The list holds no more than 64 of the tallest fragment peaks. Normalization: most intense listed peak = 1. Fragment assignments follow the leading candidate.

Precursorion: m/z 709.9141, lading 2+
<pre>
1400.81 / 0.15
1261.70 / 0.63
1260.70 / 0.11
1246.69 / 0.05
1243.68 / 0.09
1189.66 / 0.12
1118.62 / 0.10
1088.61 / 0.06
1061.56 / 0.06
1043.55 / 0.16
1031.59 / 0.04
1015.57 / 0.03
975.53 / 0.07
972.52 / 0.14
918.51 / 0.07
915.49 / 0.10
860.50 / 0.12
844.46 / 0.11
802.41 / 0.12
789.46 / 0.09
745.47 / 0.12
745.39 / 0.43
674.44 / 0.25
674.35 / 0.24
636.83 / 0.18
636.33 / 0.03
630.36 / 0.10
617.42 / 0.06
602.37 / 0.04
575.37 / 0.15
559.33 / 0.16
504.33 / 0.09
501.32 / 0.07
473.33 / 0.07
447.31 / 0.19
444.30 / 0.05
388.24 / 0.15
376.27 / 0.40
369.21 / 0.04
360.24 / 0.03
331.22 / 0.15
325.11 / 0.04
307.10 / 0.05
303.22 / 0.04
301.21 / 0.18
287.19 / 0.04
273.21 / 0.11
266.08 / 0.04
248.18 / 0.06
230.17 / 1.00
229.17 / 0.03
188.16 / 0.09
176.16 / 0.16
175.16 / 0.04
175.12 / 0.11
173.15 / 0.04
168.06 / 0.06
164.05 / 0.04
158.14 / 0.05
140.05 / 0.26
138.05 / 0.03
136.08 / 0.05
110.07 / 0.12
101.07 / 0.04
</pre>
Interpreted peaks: 101.07 is imm. Q, 230.17 is intact tag, 303.22 is a1, 331.22 is b1, 376.27 is y1, 444.30 is b2, 504.33 is y2, 559.33 is b3, 617.42 is y3, 674.35 is b4, 745.47 is y4, 802.41 is b5, 860.50 is y5, 915.49 is b6, 975.53 is y6, 1043.55 is b7, 1088.61 is y7
Call: [TMT6plex]-TIDDQLQK[TMT6plex] (secure)
Modified residues: a TMT 6/10/11-plex tag on the N-terminus and a TMT 6/10/11-plex tag on K8 | Formula: C56[13C]8H109N13[15N]2O20 | Theoretical neutral mass: 1417.8182 Da | Error: -3.2 ppm | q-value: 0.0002 | Taxon: Nematostella vectensis | Stretches of unproven order: none

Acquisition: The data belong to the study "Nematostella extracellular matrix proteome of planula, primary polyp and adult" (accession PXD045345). Sample origin: Nematostella vectensis. Recorded for this sample: material: decellularized mesoglea (extracellular matrix). The protease used was trypsin. Data acquired on Q Exactive.